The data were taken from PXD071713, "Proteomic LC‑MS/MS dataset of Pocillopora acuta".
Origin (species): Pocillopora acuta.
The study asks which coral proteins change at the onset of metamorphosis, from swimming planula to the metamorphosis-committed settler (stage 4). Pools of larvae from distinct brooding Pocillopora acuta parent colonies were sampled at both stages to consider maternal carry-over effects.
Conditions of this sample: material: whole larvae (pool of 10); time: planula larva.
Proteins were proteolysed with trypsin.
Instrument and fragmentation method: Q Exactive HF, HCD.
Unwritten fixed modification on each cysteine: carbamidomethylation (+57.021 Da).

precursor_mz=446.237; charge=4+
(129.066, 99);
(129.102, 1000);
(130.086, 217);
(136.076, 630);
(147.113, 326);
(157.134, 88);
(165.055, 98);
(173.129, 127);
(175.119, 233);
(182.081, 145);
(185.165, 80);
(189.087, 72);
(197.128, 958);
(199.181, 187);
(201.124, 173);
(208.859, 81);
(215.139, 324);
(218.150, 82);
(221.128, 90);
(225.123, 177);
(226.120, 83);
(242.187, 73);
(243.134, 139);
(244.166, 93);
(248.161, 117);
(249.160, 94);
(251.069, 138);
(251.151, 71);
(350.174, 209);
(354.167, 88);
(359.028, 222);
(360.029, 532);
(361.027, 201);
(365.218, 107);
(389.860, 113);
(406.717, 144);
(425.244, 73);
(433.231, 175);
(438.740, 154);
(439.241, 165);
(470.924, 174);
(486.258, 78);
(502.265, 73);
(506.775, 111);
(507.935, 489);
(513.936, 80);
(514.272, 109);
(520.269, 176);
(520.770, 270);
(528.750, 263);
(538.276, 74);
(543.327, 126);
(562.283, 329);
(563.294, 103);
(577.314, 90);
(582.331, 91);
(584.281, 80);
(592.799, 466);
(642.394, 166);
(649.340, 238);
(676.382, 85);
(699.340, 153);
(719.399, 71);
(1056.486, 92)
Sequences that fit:
#1 ELELLKDELHDAQTK	almost certain, 99%
Calculated monoisotopic mass: 1780.9207 Da | Explained intensity: 41% | Bond coverage: 10 of 14 | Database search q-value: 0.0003 | Neutral mass: 1780.919 Da
Peak labels:
- y1, 147.113
- y2, 248.161
- y5, 562.283
- y6, 699.340
- y6++, 350.174
- y7++, 406.717
- y9, 1056.486
- y9++, 528.750
- y10++, 592.799
- y11++, 649.340
- y11+++, 433.231
- y12+++, 470.924
- y13+++, 513.936
- b2, 243.134
- y1-H2O, 129.102
- y1-NH3, 130.086
- y10-NH3++, 584.281
- b2-H2O, 225.123
- b3-H2O, 354.167
- a2, 215.139
- internal LKDE, 486.258
- y13+++ isotope, 514.272